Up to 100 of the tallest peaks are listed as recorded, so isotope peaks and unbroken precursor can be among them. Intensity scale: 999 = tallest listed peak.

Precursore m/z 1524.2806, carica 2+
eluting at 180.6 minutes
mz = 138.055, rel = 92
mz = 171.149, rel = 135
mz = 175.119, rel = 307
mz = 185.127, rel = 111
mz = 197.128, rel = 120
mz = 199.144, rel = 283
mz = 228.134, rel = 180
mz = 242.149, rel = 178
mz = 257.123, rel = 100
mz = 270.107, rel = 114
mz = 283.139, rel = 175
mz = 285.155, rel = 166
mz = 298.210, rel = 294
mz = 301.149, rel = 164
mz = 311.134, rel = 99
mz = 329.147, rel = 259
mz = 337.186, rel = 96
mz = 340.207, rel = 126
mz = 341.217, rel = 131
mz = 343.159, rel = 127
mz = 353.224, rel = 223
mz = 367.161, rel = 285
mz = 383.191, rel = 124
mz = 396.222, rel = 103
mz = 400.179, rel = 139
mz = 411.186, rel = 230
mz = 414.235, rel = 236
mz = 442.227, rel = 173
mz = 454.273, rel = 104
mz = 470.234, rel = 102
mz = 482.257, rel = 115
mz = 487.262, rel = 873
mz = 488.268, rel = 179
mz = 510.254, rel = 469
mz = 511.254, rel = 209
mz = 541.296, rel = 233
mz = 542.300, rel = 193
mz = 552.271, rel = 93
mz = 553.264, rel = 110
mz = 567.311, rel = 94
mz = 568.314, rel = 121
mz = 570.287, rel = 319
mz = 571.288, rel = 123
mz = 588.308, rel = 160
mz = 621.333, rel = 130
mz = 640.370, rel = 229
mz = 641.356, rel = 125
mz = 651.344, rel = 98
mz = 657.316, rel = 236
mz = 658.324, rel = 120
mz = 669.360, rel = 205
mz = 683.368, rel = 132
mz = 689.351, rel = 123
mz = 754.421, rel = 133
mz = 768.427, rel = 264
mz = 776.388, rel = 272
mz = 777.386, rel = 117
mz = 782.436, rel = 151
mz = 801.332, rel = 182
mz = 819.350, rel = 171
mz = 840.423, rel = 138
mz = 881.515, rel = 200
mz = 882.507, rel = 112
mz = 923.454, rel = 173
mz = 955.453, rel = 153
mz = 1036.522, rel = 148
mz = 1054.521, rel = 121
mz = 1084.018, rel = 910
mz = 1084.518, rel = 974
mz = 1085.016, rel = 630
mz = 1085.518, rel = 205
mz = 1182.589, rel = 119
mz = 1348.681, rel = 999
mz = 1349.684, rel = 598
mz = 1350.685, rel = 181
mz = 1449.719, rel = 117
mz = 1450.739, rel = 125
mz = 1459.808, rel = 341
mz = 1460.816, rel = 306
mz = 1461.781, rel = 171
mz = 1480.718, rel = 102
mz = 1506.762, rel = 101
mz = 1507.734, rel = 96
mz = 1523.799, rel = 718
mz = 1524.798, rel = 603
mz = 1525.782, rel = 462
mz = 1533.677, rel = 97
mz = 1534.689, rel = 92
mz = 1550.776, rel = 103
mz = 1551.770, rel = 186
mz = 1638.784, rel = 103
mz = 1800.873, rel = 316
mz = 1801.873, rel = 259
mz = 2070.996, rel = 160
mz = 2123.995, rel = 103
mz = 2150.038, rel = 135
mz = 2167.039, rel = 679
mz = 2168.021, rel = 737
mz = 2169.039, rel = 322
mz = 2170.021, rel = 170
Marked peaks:
y1: 175.119
y5: 487.262
y6: 588.308
y7: 689.351
y8: 776.388
y9: 923.454
y14: 1348.681
y15: 1449.719
y16: 1550.776
y18: 1800.873
y22: 2167.039
y22^2: 1084.018
b2: 199.144
b6: 541.296
b7: 640.370
b8: 768.427
b9: 881.515
y5-NH3: 470.234
b15-NH3: 1480.718
a2: 171.149
internal-VQ: 228.134
internal-QL: 242.149
internal-PGD: 270.107
internal-GVQ: 285.155
internal-GDGV: 329.147
internal-VQL: 341.217
internal-LGDG: 343.159
internal-PPGD: 367.161
internal-DGVQ: 400.179
y5 13C: 488.268
y8 13C: 777.386
y22^2 13C: 1084.518
y22^2 13C2: 1085.016
y22^2 13C3: 1085.518
y14 13C: 1349.684
y14 13C2: 1350.685
y16 13C: 1551.770
y18 13C: 1801.873
Putative IDs:
1) VVLGDGVQLPPGDYSTTPGGTLFSTTPGGTR	99%
Modified residues: none | Calculated monoisotopic mass: 3046.5247 Da | Protein: Eukaryotic translation initiation factor 4E-binding protein 1 (EIF4EBP1, Q13541) | Residues: 21-51 | Species: Homo sapiens

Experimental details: Sample species: Homo sapiens. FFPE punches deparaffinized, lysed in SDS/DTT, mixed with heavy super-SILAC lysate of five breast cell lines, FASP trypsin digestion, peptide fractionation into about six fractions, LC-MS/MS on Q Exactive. Experimental condition: material: breast tumour tissue (FFPE) spiked with super-SILAC mix. Protease: trypsin. The method of fragmentation was HCD.